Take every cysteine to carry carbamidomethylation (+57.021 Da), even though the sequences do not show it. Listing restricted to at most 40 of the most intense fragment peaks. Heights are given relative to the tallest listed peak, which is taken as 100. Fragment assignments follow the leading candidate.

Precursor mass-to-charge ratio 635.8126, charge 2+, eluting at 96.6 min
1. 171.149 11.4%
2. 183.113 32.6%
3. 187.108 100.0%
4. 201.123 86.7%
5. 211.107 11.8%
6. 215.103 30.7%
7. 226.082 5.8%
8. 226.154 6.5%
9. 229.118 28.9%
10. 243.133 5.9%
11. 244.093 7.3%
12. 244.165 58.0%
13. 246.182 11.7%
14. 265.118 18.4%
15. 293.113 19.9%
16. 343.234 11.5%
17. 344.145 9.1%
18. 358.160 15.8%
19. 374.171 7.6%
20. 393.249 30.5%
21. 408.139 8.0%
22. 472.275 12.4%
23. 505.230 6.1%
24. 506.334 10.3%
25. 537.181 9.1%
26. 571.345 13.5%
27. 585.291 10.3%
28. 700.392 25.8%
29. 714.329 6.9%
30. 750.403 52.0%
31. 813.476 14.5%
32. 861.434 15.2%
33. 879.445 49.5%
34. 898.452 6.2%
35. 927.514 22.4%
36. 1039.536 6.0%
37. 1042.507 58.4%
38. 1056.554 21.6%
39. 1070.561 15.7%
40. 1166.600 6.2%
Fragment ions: 246.18 y2 +VK, 393.25 y3 +F, 506.33 y4 +I, 750.40 y6 +DE, 879.45 y7 +E, 1042.51 y8 +Y, 229.12 b2 +EV, 861.43 y7-H2O, 211.11 b2-H2O, 374.17 b3-H2O, 201.12 a2, 243.13 int(EI), 265.12 int(YE-CO), 293.11 int(YE), 358.16 int(DEI), 408.14 int(YED), 505.23 int(DEIF), 537.18 int(YEDE)
Top hit: EVYEDEIFVK (confidence 99%)
Modifications: none | Share of listed intensity explained: 51% | Backbone bonds with an ion: 6 of 9 | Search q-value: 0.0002 | Protein: N-acetyl-gamma-glutamyl-phosphate reductase (argC, O67724) | Residues: 261-270 | Organism: Aquifex aeolicus | Observed mass: 1269.611 Da
Further peaks fit a co-eluting peptide: DVENLEVEVPK, charge 2, m/z 635.83; its peaks: 215.10 b2, 244.17 y2, 343.23 y3, 344.15 b3, 472.28 y4, 571.35 y5, 700.39 y6, 813.48 y7, 927.51 y8, 1056.55 y9

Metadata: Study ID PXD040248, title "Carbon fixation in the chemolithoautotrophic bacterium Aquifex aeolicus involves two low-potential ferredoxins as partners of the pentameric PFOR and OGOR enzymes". Organism: Aquifex aeolicus. The sample: strain: VF5; material: cells; medium: SME mineral medium with thiosulfate under H2/CO2; time: late exponential phase; extract: total protein extract (5% SDS), S-Trap digestion. Protease used: trypsin. Spectra were recorded on Q Exactive using HCD fragmentation.